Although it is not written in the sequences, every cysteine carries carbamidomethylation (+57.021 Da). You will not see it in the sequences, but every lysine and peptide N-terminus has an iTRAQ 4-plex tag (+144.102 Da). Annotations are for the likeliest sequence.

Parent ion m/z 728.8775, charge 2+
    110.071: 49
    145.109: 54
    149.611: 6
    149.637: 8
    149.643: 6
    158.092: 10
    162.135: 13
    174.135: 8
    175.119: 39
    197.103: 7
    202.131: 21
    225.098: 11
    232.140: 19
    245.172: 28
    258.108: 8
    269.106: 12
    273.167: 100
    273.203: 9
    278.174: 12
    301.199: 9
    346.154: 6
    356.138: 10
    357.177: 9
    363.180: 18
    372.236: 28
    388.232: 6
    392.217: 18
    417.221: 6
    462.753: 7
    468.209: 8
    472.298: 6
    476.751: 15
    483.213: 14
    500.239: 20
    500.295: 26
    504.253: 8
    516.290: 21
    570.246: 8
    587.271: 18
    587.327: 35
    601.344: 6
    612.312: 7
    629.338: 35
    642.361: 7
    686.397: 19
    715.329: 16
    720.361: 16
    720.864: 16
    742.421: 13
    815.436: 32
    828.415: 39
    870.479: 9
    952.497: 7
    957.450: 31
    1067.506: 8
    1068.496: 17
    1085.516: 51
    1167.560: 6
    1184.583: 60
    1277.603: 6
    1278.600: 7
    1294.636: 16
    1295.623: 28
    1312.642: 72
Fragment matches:
ion	m/z
y1 +R	175.119
y2 +G	232.140
y3 +M	363.180
y4 +H	500.239
y5 +S	587.271
y6 +Q	715.329
y7 +I	828.415
y8 +E	957.450
y9 +Q	1085.516
y10 +V	1184.583
b1 +Q	273.167
b2 +V	372.236
b3 +Q	500.295
b4 +E	629.338
b5 +I	742.421
b6 +Q	870.479
y1-17	158.092
y3-17	346.154
y4-17	483.213
y5-17	570.246
y9-18	1067.506
y9-17	1068.496
y10-17	1167.560
b4-17	612.312
a1	245.172
a3	472.298
a4	601.344
precursor-17(2+)	720.361
SH-28 internal	197.103
SH internal	225.098
QE internal	258.108
HM internal	269.106
SHM internal	356.138
VQE internal	357.177
imm(H)	110.071
whole tag	145.109
precursor-17(2+)+i	720.864
Rank 1: QVQEIQSHMGR
Assignment confidence: 99%
Alternative assignments: -
Mods: only the fixed ones | Mass error: +2.1 ppm | Explained intensity: 67% | Bond coverage: 10 of 10 | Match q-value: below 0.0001 | Protein match: Golgi SNAP receptor complex member 2 (Gosr2, O35166) | Neutral mass: 1455.740 Da

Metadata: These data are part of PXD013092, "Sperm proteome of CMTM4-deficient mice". Species sampled: Mus musculus. Recorded for this sample: material: sperm; itraq mix: Cmtm4 knockout and wild type. Peptides were generated by digestion with trypsin. Data were collected on Q Exactive.